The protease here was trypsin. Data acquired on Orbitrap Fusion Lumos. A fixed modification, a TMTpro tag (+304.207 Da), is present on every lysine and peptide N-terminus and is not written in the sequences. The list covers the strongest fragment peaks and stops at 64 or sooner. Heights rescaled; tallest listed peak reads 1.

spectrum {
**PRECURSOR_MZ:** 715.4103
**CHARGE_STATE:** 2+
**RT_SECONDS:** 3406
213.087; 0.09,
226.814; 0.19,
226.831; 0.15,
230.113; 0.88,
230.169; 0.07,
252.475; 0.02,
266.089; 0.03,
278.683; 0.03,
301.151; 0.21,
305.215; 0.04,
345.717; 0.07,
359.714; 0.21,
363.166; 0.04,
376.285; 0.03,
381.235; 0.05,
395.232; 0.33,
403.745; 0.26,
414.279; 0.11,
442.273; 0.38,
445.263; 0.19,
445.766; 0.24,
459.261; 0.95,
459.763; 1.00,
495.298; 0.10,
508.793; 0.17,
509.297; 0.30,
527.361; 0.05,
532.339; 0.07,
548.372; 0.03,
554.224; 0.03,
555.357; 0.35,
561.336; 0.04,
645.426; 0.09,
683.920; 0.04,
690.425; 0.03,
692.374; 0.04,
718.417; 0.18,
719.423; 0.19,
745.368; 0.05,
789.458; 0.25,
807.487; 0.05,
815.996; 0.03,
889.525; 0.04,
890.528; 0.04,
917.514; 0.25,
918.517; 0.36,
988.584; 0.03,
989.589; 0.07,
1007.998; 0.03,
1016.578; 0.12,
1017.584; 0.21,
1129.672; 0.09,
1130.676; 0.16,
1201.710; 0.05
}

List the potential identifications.
HIYAQVIAPN
Estimated probability: 99%
Close rivals: none in contention

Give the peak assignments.
y2 230.113 | y3 301.151 | b1 442.273 | b2 555.357 | b3 718.417 | b4 789.458 | b5 917.514 | b5(2+) 459.261 | b6 1016.578 | b6(2+) 508.793 | b7 1129.672 | y2-17 213.087 | a1 414.279 | a2 527.361 | a3 690.425 | a5 889.525 | a6 988.584 | internal-YAQ 363.166 | cleaved tag 305.215 | b5(2+) 13C 459.763 | a5 13C 890.528

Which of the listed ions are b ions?
b1, b2, b3, b4, b5, b6 and b7.

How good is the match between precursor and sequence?
The mass error is +0.7 ppm, as the calculated m/z is 715.4098.

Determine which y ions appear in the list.
y2 and y3.